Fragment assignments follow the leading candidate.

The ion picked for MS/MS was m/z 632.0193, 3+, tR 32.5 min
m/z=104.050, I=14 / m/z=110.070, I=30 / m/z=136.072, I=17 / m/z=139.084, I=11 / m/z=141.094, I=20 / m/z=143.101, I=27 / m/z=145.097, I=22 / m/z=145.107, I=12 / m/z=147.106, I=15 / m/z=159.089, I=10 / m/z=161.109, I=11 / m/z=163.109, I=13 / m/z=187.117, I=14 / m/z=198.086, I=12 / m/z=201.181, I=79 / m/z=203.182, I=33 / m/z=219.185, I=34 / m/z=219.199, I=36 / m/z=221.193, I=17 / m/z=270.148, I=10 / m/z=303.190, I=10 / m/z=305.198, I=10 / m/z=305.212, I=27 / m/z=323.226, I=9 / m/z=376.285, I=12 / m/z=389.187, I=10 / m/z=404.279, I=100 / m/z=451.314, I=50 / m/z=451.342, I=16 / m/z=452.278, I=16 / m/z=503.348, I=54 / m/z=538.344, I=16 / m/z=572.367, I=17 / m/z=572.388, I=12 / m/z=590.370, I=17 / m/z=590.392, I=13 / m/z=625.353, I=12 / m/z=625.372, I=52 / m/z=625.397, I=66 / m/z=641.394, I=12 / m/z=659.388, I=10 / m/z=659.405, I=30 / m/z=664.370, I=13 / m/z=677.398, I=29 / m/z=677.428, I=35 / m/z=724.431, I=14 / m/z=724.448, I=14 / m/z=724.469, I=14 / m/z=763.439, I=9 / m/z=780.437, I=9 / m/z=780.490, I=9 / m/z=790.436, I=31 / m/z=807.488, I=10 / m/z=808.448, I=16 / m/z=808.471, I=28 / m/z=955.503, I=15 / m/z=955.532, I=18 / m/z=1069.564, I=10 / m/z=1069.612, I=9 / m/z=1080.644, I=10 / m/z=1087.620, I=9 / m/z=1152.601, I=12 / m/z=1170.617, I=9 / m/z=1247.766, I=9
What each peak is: imm(M) = 104.05, intact tag = 305.21, a1 = 376.29, b1 = 404.28, y1 = 451.31, b2 = 503.35, y2 = 538.34, b3-H2O = 572.37, b3 = 590.39, y3 = 625.37, b4-H2O = 659.41, y4 = 724.45, b5-H2O = 790.44, y5-H2O = 807.49, b5 = 808.45, y5-NH3 = 808.47, b6 = 955.53, b7 = 1069.56, b8-H2O = 1152.60, b8 = 1170.62
Best candidate: [+304.2054]-VVSSMFNTVSSK[+304.2054], almost certain, 99%
Monoisotopic mass: 1893.0491 Da | Mass error: -6.9 ppm | Bonds covered: 10 of 11 | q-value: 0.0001

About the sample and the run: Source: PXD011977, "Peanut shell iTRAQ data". In terms of species, the sample is from Arachis hypogaea. Sample conditions: run type: fraction series; material: shell; extract: high-pH reversed-phase peptide fraction; itraq channels: mixed treatment conditions. Digestion protease: trypsin. Instrument: TripleTOF 5600.